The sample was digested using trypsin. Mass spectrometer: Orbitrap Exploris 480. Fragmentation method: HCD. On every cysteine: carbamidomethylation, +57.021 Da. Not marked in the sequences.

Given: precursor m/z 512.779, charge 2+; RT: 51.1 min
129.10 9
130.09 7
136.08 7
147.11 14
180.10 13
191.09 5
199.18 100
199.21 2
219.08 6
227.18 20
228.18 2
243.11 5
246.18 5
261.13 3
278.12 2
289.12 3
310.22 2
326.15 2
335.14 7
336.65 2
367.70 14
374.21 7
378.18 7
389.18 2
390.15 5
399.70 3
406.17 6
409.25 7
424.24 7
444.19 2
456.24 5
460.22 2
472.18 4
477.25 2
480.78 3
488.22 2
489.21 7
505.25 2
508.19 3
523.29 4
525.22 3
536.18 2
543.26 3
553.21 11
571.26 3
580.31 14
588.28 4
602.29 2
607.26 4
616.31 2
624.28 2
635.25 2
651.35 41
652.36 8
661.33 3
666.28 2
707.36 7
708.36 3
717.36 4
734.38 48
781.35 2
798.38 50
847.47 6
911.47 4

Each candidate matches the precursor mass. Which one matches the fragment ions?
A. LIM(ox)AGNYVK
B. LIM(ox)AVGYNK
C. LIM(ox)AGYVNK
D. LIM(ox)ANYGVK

A fits best. Per candidate, the matched b and y ions number 13 for A, 9 for B, 10 for C and 10 for D.

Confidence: confident, 99%
Interpreted peaks: [(147.11, "y1"), (246.18, "y2"), (409.25, "y3"), (523.29, "y4"), (580.31, "y5"), (651.35, "y6"), (798.38, "y7"), (399.70, "y7^2+"), (911.47, "y8"), (456.24, "y8^2+"), (227.18, "b2"), (374.21, "b3"), (616.31, "b6"), (129.10, "y1-H2O"), (130.09, "y1-NH3"), (734.38, "y7-CH4SO"), (781.35, "y7-NH3"), (367.70, "y7-CH4SO^2+"), (847.47, "y8-CH4SO"), (424.24, "y8-CH4SO^2+"), (310.22, "b3-CH4SO"), (199.18, "a2"), (480.78, "parent-CH4SO^2+"), (191.09, "M(ox)A-CO internal"), (219.08, "M(ox)A internal"), (243.11, "AGN internal"), (261.13, "IM(ox) internal"), (278.12, "NY internal"), (335.14, "GNY internal"), (389.18, "IM(ox)AG internal"), (390.15, "M(ox)AGN internal"), (406.17, "AGNY internal"), (136.08, "imm(Y)")]